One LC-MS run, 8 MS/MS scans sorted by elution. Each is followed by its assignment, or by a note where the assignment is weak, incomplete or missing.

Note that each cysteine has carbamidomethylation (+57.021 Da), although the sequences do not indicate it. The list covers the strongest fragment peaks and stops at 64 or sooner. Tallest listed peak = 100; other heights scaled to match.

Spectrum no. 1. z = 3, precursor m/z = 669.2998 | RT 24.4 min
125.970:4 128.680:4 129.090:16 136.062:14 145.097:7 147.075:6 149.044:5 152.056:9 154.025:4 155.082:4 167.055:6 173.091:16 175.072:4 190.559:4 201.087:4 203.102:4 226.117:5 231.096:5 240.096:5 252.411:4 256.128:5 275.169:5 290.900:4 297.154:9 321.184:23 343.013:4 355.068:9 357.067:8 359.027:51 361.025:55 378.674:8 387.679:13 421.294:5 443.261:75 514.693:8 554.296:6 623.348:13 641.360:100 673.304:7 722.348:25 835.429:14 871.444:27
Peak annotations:
275.169 → y2 +QK
443.261 → y4 +PA
641.360 → y6 +PT
321.184 → y6++
871.444 → y8 +TE
175.072 → b2 +SS
623.348 → y6-H2O
147.075 → a2
145.097 → int. TA-CO
155.082 → int. TA-H2O
173.091 → int. TA
203.102 → int. TT
231.096 → int. TE
297.154 → int. PAQ
Candidate: SST(ph)PSHGQTTATEPTPAQK
Conf.: 0.40
Competing matches: SSTPSHGQT(ph)TATEPTPAQK, 0.20; SSTPS(ph)HGQTTATEPTPAQK, 0.15; SSTPSHGQTT(ph)ATEPTPAQK, 0.10
Localization is not certain.

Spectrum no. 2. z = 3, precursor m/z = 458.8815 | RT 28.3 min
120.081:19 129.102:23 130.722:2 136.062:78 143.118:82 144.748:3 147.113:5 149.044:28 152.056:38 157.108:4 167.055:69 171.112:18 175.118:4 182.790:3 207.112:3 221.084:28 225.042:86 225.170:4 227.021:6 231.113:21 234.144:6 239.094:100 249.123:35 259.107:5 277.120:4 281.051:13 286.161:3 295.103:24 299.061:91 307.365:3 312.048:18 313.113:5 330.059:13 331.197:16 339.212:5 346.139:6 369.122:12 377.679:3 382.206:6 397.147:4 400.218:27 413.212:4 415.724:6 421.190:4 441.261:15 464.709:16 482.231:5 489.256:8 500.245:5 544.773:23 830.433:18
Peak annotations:
147.113 → y1 +K
234.144 → y2 +S
331.197 → y3 +P
377.679 → y7++
421.190 → y8++ +S
464.709 → y9++ +S
171.112 → b2 +AV
129.102 → y1-H2O
400.218 → y4-H3PO4
830.433 → y9-H3PO4
415.724 → y9-H3PO4++
489.256 → y10-H3PO4++
143.118 → a2
120.081 → imm. F
Candidate: AVEFSSGAKS(ph)PSK
Conf.: 0.95
Competing matches: none found

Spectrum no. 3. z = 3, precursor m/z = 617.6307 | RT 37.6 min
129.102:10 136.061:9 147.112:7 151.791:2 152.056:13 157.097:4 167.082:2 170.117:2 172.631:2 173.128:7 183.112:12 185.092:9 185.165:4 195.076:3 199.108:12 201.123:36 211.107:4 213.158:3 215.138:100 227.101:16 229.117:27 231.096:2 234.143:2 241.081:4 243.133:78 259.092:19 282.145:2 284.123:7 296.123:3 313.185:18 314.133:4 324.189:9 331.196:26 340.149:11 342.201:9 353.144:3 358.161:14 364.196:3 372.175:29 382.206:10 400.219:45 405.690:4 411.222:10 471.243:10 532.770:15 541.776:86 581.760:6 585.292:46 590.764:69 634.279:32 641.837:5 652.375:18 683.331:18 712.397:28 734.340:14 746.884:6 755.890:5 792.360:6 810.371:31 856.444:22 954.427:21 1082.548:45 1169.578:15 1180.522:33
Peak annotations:
147.112 → y1 +K
234.143 → y2 +S
331.196 → y3 +P
810.371 → y7
405.690 → y7++
954.427 → y9 +GS
1180.522 → y11 +PE
590.764 → y11++
634.279 → y12++ +S
243.133 → b2 +IE
372.175 → b3 +E
471.243 → b4 +V
129.102 → y1-H2O
313.185 → y3-H2O
157.097 → y3-H2O++
400.219 → y4-H3PO4
712.397 → y7-H3PO4
792.360 → y7-H2O
856.444 → y9-H3PO4
1082.548 → y11-H3PO4
541.776 → y11-H3PO4++
581.760 → y11-H2O++
1169.578 → y12-H3PO4
585.292 → y12-H3PO4++
641.837 → y13-H3PO4++
755.890 → y15-H3PO4++
215.138 → a2
167.082 → int. SP-H2O
173.128 → int. LS-CO
183.112 → int. LS-H2O
185.092 → int. SP
185.165 → int. VL-CO
199.108 → int. PE-CO
201.123 → int. LS
211.107 → int. EV-H2O
213.158 → int. VL
227.101 → int. PE
229.117 → int. EV
231.096 → int. EE-CO
241.081 → int. EE-H2O
259.092 → int. EE
284.123 → int. PEG
296.123 → int. SPE-H2O
314.133 → int. SPE
324.189 → int. EVL-H2O
340.149 → int. EEV-H2O
342.201 → int. EVL
358.161 → int. EEV
Candidate: IEEVLSPEGSPSKS(ph)PSK
Conf.: 0.98
Competing matches: none found

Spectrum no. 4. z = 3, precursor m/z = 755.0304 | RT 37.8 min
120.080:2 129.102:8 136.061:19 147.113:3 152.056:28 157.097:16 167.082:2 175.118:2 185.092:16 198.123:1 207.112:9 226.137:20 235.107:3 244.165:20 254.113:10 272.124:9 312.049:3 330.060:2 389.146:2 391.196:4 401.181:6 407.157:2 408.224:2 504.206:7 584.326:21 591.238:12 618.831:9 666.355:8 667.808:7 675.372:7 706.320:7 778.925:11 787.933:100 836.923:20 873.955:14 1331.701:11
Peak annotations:
147.113 → y1 +K
244.165 → y2 +P
584.326 → y11++
836.923 → y15++
185.092 → b2 +SP
272.124 → b3 +S
591.238 → b6 +FGD
129.102 → y1-H2O
618.831 → y12-H3PO4++
787.933 → y15-H3PO4++
873.955 → y17-H3PO4++
167.082 → b2-H2O
254.113 → b3-H2O
401.181 → b4-H2O
157.097 → a2
207.112 → int. SF-CO
235.107 → int. SF
407.157 → int. SFGD
504.206 → int. PSFGD
120.080 → imm. F
Candidate: SPSFGDPQLS(ph)PEARPSTGKPK
Conf.: 0.90
Competing matches: none found

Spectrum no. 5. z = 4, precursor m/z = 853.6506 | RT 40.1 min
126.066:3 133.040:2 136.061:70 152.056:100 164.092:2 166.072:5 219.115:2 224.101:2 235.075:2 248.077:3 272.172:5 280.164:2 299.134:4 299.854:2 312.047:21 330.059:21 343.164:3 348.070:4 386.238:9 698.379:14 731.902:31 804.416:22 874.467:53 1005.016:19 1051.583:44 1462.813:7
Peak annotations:
386.238 → y4
698.379 → y7 +PSQ
1051.583 → y10 +PQK
731.902 → y14++
874.467 → y17++ +PST
1005.016 → y20++ +SSS
299.134 → int. PSN
Candidate: ATS(ph)PLCTSTASM(ox)VSSSPSTPSNIPQKPSQPAAK
Conf.: 0.30
Competing matches: ATSPLCTSTAS(ph)M(ox)VSSSPSTPSNIPQKPSQPAAK, 0.05; ATSPLCTS(ph)TASM(ox)VSSSPSTPSNIPQKPSQPAAK, 0.05
Localization is not certain.

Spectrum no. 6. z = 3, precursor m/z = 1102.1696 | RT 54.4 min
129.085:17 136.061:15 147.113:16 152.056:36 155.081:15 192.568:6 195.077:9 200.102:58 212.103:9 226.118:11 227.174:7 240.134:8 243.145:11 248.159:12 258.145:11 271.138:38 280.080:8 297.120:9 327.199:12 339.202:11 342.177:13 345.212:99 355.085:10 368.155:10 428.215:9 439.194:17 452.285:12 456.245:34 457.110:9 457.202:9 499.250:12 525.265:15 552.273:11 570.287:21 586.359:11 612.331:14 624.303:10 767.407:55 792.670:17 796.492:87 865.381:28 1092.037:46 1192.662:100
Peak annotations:
147.113 → y1 +K
248.159 → y2 +T
345.212 → y3 +P
586.359 → y5 +LQ
796.492 → y7 +PL
1192.662 → y12
200.102 → b3 +GAA
271.138 → b4 +A
342.177 → b5 +A
457.202 → b6 +D
570.287 → b7 +L
327.199 → y3-H2O
456.245 → y4-NH3
1092.037 → y22-H3PO4++
439.194 → b6-H2O
552.273 → b7-H2O
243.145 → a4
155.081 → int. PG
212.103 → int. PGG
226.118 → int. QP
227.174 → int. LL
339.202 → int. QPL
452.285 → int. QPLL
Candidate: GAAAADLLSSS(ph)PESQHGGTQS(ph)PGGGQPLLQPTK
Conf.: 0.40
Competing matches: GAAAADLLS(ph)SSPESQHGGTQS(ph)PGGGQPLLQPTK, 0.20; GAAAADLLSS(ph)SPESQHGGTQS(ph)PGGGQPLLQPTK, 0.10; GAAAADLLSSS(ph)PESQHGGT(ph)QSPGGGQPLLQPTK, 0.05
Localization is not certain.

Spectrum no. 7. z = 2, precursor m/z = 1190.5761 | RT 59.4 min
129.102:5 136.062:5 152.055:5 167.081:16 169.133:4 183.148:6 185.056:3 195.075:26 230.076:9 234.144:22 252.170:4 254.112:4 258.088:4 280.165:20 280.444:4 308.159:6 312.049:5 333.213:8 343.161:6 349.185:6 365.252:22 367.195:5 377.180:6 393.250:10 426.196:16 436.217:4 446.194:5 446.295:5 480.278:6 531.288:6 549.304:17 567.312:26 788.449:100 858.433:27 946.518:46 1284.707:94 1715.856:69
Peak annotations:
234.144 → y2 +SK
333.213 → y3 +V
446.295 → y4 +L
788.449 → y8
946.518 → y10 +GT
1284.707 → y13 +PLQ
1715.856 → y17
858.433 → y17++
129.102 → y1-H2O
280.165 → b3-H3PO4
393.250 → b4-H3PO4
480.278 → b5-H3PO4
567.312 → b6-H3PO4
258.088 → int. PC
343.161 → int. PASS
Candidate: IS(ph)PLSSPCSSPLQGTPASSLVSK
Conf.: 0.75
Competing matches: ISPLSS(ph)PCSSPLQGTPASSLVSK, 0.10
Localization is not certain.

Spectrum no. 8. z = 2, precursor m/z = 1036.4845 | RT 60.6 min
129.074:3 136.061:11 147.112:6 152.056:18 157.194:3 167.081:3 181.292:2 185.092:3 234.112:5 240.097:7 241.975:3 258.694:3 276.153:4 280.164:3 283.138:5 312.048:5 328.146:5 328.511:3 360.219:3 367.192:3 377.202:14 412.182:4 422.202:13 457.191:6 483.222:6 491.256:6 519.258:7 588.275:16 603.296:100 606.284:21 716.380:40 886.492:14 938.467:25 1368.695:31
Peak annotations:
147.112 → y1 +K
276.153 → y2 +E
377.202 → y3 +T
603.296 → y5 +PE
716.380 → y6 +L
886.492 → y8 +GI
1368.695 → y13
240.097 → b2 +(pyro)-QQ
422.202 → b4-H3PO4
519.258 → b5-H3PO4
606.284 → b6-H3PO4
167.081 → int. PS-H2O
185.092 → int. PS
283.138 → int. PGQ
328.146 → int. PET
412.182 → int. PGQE
457.191 → int. PETE
Candidate: (pyro)-QQLS(ph)PSPGQEAGILPETEK
Conf.: 0.95
Competing matches: none found

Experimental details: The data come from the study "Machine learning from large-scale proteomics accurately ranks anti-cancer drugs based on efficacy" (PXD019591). Species sampled: Homo sapiens. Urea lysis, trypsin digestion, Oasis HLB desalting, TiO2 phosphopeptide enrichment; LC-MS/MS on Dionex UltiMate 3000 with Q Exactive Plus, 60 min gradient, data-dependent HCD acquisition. Recorded for this sample: material: cancer cell line. Protein cleavage by trypsin. Note that the instrument was Q Exactive Plus.